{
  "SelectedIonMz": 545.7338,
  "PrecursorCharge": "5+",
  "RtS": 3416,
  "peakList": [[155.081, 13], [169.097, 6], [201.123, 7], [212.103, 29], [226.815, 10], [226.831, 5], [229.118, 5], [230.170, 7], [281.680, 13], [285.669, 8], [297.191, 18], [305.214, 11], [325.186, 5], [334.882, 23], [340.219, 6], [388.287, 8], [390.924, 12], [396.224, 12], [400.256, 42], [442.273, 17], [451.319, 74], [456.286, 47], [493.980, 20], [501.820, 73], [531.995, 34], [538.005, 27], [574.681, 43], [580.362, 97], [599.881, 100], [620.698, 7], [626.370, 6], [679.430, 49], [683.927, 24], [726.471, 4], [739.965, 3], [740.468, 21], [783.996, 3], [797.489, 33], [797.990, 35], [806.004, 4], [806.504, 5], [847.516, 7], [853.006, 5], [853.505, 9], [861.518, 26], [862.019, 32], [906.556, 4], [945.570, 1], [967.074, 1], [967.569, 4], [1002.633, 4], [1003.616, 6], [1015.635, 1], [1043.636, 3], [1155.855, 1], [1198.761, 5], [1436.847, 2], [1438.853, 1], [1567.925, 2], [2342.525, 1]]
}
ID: [TMTpro]-HQK[TMTpro]PVPALNQPGGIVEK[TMTpro] [high, 99%]
PTMs: a TMTpro tag on the N-terminus, a TMTpro tag on K3 and a TMTpro tag on K17; Monoisotopic mass: 2723.6268 Da; Precursor mass error: +2.1 ppm; Share of listed intensity explained: 87%; Cleavages seen: 13 of 16; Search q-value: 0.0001; Neutral mass: 2723.633 Da
Peak identities: 451.319 = y1, 580.362 = y2, 679.430 = y3, 340.219 = y3++, 906.556 = y6, 1003.616 = y7, 442.273 = b1, 285.669 = b2++, 1002.633 = b3, 501.820 = b3++, 334.882 = b3+++, 1198.761 = b5, 599.881 = b5++, 400.256 = b5+++, 683.927 = b7++, 456.286 = b7+++, 740.468 = b8++, 493.980 = b8+++, 797.489 = b9++, 531.995 = b9+++, 861.518 = b10++, 574.681 = b10+++, 967.074 = b13++, 281.680 = y2-H2O++, 853.006 = b10-NH3++, 155.081 = internal PG, 169.097 = internal PA, 201.123 = internal VE-CO, 212.103 = internal PGG, 229.118 = internal VE, 325.186 = internal PGGI, 396.224 = internal PALN, 305.214 = tag ion, 797.990 = b9++ 13C, 853.505 = b10-NH3++ 13C, 862.019 = b10++ 13C

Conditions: Enzyme used for proteolysis: trypsin. The data come from Orbitrap Fusion Lumos.